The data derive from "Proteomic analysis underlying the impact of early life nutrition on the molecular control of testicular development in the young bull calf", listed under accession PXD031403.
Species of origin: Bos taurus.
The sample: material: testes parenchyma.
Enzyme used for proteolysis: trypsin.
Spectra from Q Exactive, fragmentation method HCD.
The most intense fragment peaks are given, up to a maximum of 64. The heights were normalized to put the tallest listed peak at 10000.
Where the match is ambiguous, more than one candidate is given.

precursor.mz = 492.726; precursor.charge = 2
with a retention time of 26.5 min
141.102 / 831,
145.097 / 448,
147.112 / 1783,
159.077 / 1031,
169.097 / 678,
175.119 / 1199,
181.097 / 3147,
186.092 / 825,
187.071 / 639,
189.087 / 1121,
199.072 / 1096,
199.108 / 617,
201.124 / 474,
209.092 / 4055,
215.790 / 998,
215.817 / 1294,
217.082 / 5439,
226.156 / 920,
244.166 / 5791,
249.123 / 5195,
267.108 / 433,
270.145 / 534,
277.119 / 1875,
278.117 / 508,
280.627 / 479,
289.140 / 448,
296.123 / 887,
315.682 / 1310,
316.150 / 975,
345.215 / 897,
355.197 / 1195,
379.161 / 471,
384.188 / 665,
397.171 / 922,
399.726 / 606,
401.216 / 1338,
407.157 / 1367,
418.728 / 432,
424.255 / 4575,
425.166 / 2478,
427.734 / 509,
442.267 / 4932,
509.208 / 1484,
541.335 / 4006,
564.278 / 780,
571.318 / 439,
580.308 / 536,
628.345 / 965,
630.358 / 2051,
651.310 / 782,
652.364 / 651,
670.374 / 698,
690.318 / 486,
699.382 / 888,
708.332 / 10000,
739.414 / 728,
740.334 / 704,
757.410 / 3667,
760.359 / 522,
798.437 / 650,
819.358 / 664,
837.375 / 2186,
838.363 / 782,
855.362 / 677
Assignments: y6 708.332, a2 249.123, y7 837.375, b2 277.119, y3 401.216, y1 175.119, y5 651.310, y4 564.278, y3-NH3 384.188, y7-H2O 819.358, y6-H2O 690.318
Matches:
- FEGSYPER - 0.99
Mods: none
Elemental formula: C44H61N11O15
Calculated monoisotopic mass: 983.4349 Da
Bond coverage: 6 of 7
Protein: Cholesterol side-chain cleavage enzyme, mitochondrial (CYP11A1, P00189)
Protein positions: 113-120
Species: Bos taurus
Order taken from the database: P6-E7
Apparently also in the isolation window: EPSEVPTPK, 2+, precursor 492.26. Ions: y1 147.112, y2 244.166, y3 345.215, y4 442.267, y5 541.335, y6 670.374, y7 757.410